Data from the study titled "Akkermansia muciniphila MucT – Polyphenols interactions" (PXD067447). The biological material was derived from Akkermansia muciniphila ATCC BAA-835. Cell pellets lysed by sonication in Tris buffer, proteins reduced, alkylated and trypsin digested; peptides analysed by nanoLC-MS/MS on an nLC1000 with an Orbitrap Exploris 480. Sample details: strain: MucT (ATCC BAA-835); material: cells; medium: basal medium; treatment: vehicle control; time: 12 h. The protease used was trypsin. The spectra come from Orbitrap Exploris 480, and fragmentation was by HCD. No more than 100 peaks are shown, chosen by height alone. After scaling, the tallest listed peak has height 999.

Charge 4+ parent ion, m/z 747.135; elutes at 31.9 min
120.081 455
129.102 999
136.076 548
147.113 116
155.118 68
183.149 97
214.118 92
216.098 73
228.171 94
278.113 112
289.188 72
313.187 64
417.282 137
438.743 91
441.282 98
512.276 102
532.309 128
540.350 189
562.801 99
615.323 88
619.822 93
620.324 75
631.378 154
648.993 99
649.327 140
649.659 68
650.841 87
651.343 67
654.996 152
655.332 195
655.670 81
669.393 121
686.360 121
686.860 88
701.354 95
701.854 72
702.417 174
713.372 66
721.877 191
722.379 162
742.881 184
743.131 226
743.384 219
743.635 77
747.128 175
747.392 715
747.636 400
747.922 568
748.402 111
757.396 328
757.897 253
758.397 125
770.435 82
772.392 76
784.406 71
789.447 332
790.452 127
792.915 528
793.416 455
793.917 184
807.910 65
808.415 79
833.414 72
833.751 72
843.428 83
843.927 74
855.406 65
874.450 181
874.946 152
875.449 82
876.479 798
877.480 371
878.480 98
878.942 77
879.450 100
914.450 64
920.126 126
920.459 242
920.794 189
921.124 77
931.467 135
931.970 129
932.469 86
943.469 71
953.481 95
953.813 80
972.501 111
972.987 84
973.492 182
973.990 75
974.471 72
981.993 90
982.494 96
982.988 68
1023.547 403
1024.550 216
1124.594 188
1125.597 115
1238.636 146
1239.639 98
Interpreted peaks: 147.113 -> y1+; 289.188 -> y3+; 417.282 -> y4+; 532.309 -> y5+; 631.378 -> y6+; 702.417 -> y7+; 789.447 -> y8+; 876.479 -> y9+; 438.743 -> y9++; 1023.547 -> y10+; 512.276 -> y10++; 1124.594 -> y11+; 562.801 -> y11++; 1238.636 -> y12+; 619.822 -> y12++; 701.354 -> y13++; 772.392 -> y15++; 807.910 -> y16++; 843.428 -> y17++; 878.942 -> y18++; 943.469 -> y19++; 920.126 -> y28+++; 228.171 -> b2+; 441.282 -> b5+; 540.350 -> b6+; 669.393 -> b7+; 770.435 -> b8+; 972.501 -> b10+; 615.323 -> b12++; 650.841 -> b13++; 686.360 -> b14++; 721.877 -> b15++; 757.396 -> b16++; 792.915 -> b17++; 874.450 -> b18++; 931.467 -> b19++; 981.993 -> b20++; 654.996 -> b20+++; 129.102 -> y1-H2O+; 713.372 -> b15-NH3++; 784.406 -> b17-NH3++; 972.987 -> b20-H2O++; 742.881 -> p-NH3++++; 214.118 -> int. AAA; 216.098 -> int. NT; 278.113 -> int. YN; 313.187 -> int. VAAA; 120.081 -> imm(F); 136.076 -> imm(Y); 620.324 -> y12++ isotope; 651.343 -> b13++ isotope; 655.332 -> b20+++ isotope; 655.670 -> b20+++ 2nd isotope; 686.860 -> b14++ isotope; 701.854 -> y13++ isotope; 722.379 -> b15++ isotope; 743.131 -> p-NH3++++ isotope; 743.384 -> p-NH3++++ 2nd isotope; 743.635 -> p-NH3++++ 3rd isotope; 757.897 -> b16++ isotope; 758.397 -> b16++ 2nd isotope; 790.452 -> y8+ isotope; 793.416 -> b17++ isotope; 793.917 -> b17++ 2nd isotope; 808.415 -> y16++ isotope; 843.927 -> y17++ isotope; 874.946 -> b18++ isotope; 875.449 -> b18++ 2nd isotope; 877.480 -> y9+ isotope; 878.480 -> y9+ 2nd isotope; 879.450 -> y18++ isotope; 920.459 -> y28+++ isotope; 920.794 -> y28+++ 2nd isotope; 921.124 -> y28+++ 3rd isotope; 931.970 -> b19++ isotope; 932.469 -> b19++ 2nd isotope; 973.492 -> b20-H2O++ isotope; 973.990 -> b20-H2O++ 2nd isotope; 982.494 -> b20++ isotope; 982.988 -> b20++ 2nd isotope; 1024.550 -> y10+ isotope; 1125.597 -> y11+ isotope; 1239.639 -> y12+ isotope
Best candidate: KVAAAVETSDKEAAAAAYNTFSSAVDKAAK (confidence 0.99)
Formula: C129H209N35O46 | Calculated monoisotopic mass: 2984.5091 Da | Matched intensity: 82% | Protein's organism: Akkermansia muciniphila | Order not fixed by the main ion series: K1-V2, S9-D10